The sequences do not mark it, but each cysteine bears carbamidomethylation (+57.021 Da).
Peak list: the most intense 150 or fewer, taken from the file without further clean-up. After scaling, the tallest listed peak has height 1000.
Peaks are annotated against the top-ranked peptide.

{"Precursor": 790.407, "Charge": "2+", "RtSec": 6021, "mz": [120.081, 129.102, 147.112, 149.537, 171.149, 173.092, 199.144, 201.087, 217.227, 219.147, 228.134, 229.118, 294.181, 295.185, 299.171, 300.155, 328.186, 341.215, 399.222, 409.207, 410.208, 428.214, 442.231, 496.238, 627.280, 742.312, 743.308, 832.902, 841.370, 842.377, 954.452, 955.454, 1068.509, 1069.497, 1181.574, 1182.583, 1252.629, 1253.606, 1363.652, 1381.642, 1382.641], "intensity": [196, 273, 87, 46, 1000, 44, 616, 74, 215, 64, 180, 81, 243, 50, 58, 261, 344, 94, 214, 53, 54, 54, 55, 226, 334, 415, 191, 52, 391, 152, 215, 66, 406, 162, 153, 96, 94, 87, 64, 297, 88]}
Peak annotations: y1 +K 147.112; y2 +F 294.181; y3 +D 409.207; y4 +S 496.238; y5 +M 627.280; y6 +D 742.312; y7 +V 841.370; y8 +L 954.452; y9 +N 1068.509; y10 +L 1181.574; y11 +A 1252.629; y12 +E 1381.642; b2 +VV 199.144; b3 +E 328.186; b4 +A 399.222; y1-H2O 129.102; y12-H2O 1363.652; a2 171.149; internal EA-CO 173.092; internal EA 201.087; internal LN 228.134; internal VE 229.118; internal ALN 299.171; internal VEA 300.155; internal LNL 341.215; internal EALN 428.214; internal NLVD 442.231; Imm-F 120.081; y2 M+1 295.185; y7 M+1 842.377; y8 M+1 955.454; y10 M+1 1182.583; y12 M+1 1382.641
Plausible peptides:
1. VVEALNLVDMSDFK [99%]
Mods: none | Chemical formula: C70H114N16O23S | Bond coverage: 12 of 13 | Measured neutral mass: 1578.799 Da

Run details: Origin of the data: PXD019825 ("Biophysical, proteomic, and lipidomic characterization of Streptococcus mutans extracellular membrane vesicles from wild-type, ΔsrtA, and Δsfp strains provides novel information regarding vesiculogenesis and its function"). Sample from Streptococcus mutans serotype C. Conditions of this sample: material: cytoplasmic membrane; medium: Terleckyj defined medium; genotype: sfp deletion. The digesting enzyme was trypsin. Acquired on Q Exactive HF.